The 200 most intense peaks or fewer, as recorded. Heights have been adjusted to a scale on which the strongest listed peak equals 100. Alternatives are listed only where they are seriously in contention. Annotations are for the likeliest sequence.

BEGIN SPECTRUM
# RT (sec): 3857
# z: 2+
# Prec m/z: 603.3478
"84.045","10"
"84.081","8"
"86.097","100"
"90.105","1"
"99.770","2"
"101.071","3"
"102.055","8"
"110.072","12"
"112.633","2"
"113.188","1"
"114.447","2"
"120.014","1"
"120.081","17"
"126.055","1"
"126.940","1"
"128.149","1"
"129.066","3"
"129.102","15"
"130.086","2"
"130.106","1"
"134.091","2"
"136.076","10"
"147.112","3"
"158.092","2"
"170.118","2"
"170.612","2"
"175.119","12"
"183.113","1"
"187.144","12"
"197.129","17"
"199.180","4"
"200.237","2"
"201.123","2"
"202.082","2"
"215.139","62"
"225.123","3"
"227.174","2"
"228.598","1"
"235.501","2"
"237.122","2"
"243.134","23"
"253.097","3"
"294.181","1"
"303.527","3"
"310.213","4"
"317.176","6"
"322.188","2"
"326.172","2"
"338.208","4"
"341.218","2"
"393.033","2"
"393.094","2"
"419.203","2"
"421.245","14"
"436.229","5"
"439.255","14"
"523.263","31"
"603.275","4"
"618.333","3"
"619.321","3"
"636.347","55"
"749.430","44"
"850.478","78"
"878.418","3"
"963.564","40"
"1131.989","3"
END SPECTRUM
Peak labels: imm. L/I (86.097), y7 (850.478), a2 (215.139), y5 (636.347), y6 (749.430), y8 (963.564), y4 (523.263), b2 (243.134), imm. F (120.081), b4-H2O (439.255), y1 (175.119), imm. E-H2O (84.045), a1 (102.055), y3 (436.229), int(II-CO) (199.180), b3-H2O (338.208), y5-NH3 (619.321), y5-H2O (618.333), b2-H2O (225.123), y3-NH3 (419.203), y2 (322.188), int(II) (227.174), int(SN) (202.082), int(IS) (201.123), y1-NH3 (158.092), int(IS-H2O) (183.113)
Top candidate: EIITLISNFR
Confidence: 99%
PTMs: none | Formula: C55H92N14O16 | Share of listed intensity explained: 77% | Backbone bonds with an ion: 8 of 9 | From protein: Putative udp-glucose glycoprotein:glucosyltransferase (A0A3Q0KM82) | Position in protein: 1340-1349 | Neutral mass: 1204.681 Da | Order taken from the database: E1-I2

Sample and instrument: Sample from Schistosoma mansoni. The protein sample was treated with trypsin for digestion.